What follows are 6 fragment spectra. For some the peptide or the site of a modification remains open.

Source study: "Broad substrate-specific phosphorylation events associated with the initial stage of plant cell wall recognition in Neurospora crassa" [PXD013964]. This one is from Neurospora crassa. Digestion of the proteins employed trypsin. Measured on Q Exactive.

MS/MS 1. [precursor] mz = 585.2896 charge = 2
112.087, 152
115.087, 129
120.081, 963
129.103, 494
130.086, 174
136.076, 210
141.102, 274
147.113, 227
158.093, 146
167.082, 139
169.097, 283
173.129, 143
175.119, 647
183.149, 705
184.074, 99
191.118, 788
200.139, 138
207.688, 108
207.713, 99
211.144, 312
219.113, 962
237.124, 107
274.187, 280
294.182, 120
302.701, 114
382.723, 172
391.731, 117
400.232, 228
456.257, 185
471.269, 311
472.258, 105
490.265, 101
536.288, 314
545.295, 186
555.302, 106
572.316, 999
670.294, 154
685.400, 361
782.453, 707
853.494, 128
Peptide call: FAAPLTAGS(+79.97)VR (secure)
Mods: phosphorylation on S9; Share of listed intensity explained: 71%; Backbone bonds with an ion: 4 of 10; Order taken from the database: F1-A2, A3-L5, T6-S9
Matched peaks: 572.32: y6-H3PO4, 120.08: imm F, 219.11: b2, 191.12: a2, 782.45: y8-H3PO4, 183.15: internal PL-CO, 175.12: y1, 685.40: y7-H3PO4, 211.14: internal PL, 471.27: y5-H3PO4, 169.10: internal AP, 274.19: y2, 141.10: internal AP-CO, 400.23: y4-H3PO4, 670.29: y6, 112.09: imm R-NH3, 158.09: y1-NH3, 853.49: y9-H3PO4, 391.73: y8-H3PO4^2+

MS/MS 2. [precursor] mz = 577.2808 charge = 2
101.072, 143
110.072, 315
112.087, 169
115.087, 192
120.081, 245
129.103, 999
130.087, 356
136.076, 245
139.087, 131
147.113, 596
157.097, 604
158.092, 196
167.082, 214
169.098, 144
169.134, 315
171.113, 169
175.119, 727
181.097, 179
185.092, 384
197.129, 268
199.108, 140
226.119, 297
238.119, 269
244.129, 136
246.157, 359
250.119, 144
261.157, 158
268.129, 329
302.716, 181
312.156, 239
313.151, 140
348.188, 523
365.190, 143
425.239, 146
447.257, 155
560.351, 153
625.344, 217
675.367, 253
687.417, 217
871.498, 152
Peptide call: SPT(+79.97)LDLVSNK (probable) / S(+79.97)PTLDLVSNK (outside chance)
The peaks do not settle the modification site.
Mods: phosphorylation on T3; Share of listed intensity explained: 44%; Backbone bonds with an ion: 6 of 9; Order taken from the database: S1-P2, T3-L4, D5-L6
Matched peaks (top candidate): 129.10: y1-H2O, 157.10: a2, 147.11: y1, 348.19: y3, 185.09: b2, 130.09: y1-NH3, 268.13: b3-H3PO4, 675.37: y6, 167.08: b2-H2O, 261.16: y2, 447.26: y4, 871.50: y8-H3PO4, 244.13: y2-NH3

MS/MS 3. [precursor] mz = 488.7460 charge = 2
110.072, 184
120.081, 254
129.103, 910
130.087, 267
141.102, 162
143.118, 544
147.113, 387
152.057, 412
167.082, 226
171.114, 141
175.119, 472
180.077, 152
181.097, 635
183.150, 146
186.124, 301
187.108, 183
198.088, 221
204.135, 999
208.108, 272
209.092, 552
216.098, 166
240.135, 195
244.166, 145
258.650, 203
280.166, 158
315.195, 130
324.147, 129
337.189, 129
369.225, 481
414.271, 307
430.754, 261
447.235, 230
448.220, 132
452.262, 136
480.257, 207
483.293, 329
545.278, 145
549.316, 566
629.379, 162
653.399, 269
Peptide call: QPGIS(+79.97)PIGK (secure)
Mods: phosphorylation on S5; Share of listed intensity explained: 40%; Backbone bonds with an ion: 3 of 8; Order taken from the database: Q1-S5, P6-I7
Matched peaks: 204.14: y2, 129.10: y1-H2O, 209.09: b2-NH3, 147.11: y1, 483.29: y5-H3PO4, 414.27: y4, 186.12: y2-H2O, 208.11: b2-H2O, 653.40: y7-H3PO4, 130.09: y1-NH3, 187.11: y2-NH3

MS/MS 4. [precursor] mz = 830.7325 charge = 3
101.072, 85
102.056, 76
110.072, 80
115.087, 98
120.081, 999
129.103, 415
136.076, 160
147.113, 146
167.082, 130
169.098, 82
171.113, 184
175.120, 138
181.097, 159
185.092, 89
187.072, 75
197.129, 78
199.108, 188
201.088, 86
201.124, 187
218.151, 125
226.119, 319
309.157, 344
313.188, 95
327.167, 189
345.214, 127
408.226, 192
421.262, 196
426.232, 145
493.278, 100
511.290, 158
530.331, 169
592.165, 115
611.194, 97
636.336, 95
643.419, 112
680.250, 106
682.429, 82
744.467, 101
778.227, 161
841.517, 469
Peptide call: EVPQTVPS(+79.97)PDDADAFPTLGAAIAK (favoured) / EVPQT(+79.97)VPSPDDADAFPTLGAAIAK (outside chance)
The peaks do not settle the modification site.
Matched peaks (top candidate): 120.08: imm F, 841.52: y9, 129.10: y1-H2O, 309.16: internal PQT-H2O, 421.26: y9^2+, 327.17: internal PQT, 201.12: a2, 530.33: y6, 511.29: internal PTLGAA, 147.11: y1, 218.15: y2, 592.17: internal PS(+79.97)PDD, 643.42: y7, 744.47: y8, 636.34: b6-H2O, 313.19: internal LGAA, 101.07: imm Q, 102.06: a1

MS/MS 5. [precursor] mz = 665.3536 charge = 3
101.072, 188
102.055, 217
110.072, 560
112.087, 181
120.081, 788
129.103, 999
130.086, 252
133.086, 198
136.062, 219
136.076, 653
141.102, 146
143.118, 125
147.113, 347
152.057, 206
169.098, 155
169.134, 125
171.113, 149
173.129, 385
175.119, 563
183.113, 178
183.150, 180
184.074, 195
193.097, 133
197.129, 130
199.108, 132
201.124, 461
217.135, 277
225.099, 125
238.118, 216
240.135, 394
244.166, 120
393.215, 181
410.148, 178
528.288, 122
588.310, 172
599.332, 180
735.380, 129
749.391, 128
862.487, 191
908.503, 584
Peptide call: DLQHLAALPASAAFSAASPR (probable)
Mods: none; Share of listed intensity explained: 31%; Backbone bonds with an ion: 5 of 19; Order taken from the database: D1-A7, P9-A13, S15-P19
Matched peaks: 120.08: imm F, 175.12: y1, 110.07: imm H, 201.12: a2, 862.49: b8, 101.07: imm Q, 112.09: imm R-NH3, 588.31: y6, 735.38: y7, 749.39: b7

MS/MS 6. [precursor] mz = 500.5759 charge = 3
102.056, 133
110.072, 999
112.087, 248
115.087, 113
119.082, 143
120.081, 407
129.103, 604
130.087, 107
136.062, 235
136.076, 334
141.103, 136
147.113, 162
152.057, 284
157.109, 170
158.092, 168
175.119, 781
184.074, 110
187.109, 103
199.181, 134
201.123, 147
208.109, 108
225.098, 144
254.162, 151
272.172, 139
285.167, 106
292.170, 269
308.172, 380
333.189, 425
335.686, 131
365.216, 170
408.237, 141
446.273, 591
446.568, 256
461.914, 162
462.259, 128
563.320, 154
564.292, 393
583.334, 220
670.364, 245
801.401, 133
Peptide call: RPPGSS(+79.97)PASHLASR (favoured) / RPPGS(+79.97)SPASHLASR (outside chance)
The peaks do not settle the modification site.
Matched peaks (top candidate): 110.07: imm H, 175.12: y1, 446.27: y4, 333.19: y3, 564.29: b6-H3PO4, 292.17: y5^2+, 112.09: imm R-NH3, 670.36: y6, 583.33: y5, 157.11: y1-H2O, 158.09: y1-NH3, 254.16: b2, 225.10: internal SH, 408.24: b4, 335.69: y6^2+